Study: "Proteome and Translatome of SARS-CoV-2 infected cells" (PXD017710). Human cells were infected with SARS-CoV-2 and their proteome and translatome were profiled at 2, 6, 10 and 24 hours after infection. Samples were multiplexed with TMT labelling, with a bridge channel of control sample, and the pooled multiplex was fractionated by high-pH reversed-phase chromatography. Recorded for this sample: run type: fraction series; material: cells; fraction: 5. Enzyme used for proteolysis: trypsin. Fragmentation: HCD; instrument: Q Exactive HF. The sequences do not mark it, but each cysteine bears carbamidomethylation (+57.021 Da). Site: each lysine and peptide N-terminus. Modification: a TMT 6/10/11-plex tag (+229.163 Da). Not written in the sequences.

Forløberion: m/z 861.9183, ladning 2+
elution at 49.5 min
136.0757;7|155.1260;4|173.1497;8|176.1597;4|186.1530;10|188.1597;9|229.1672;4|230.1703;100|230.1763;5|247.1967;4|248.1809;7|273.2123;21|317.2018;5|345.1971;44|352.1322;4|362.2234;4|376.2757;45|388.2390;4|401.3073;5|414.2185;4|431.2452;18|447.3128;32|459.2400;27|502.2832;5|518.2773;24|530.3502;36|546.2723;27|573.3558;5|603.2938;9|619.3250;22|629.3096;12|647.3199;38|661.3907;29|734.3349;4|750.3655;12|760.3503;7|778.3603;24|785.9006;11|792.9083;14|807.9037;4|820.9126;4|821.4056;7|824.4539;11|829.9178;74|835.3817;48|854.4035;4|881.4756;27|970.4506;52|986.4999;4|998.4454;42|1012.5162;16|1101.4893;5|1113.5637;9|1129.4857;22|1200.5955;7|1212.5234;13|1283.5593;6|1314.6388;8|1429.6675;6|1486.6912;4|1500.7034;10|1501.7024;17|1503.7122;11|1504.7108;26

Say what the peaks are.
230.17 is whole tag | 829.92 is precursor-64^2+ | 970.45 is a7 | 835.38 is b6 | 376.28 is y1 | 345.20 is b1 | 998.45 is b7 | 647.32 is b4 | 530.35 is y3-64 | 447.31 is y2 | 661.39 is y4-64 | 459.24 is b2 | 881.48 is y6-64 | 546.27 is b3 | 778.36 is b5 | 518.28 is a3 | 619.33 is a4 | 1129.49 is b8 | 431.25 is a2 | 1012.52 is y7-64 | 1212.52 is b9-64 | 750.37 is a5 | 629.31 is b4-18 | 824.45 is y5-64 | 1113.56 is y8-64 | 1314.64 is y10-64 | 136.08 is imm Y | 1200.60 is y9-64 | 760.35 is b5-18 | 1283.56 is b10-64 | 317.20 is a1 | 1101.49 is a8 | 352.13 is MGY internal

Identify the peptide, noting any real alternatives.
DNSTMGYMM[+15.9949]AK
P(correct): 98%

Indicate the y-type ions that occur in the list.
y1 and y2.

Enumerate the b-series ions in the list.
b1, b2, b3, b4, b5, b6, b7 and b8.

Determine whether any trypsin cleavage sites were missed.
No missed cleavages.

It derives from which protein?
Heat shock protein HSP 90-beta (HSP90AB1, P08238), residues 613 to 623 (other genes whose proteins hold it: 1).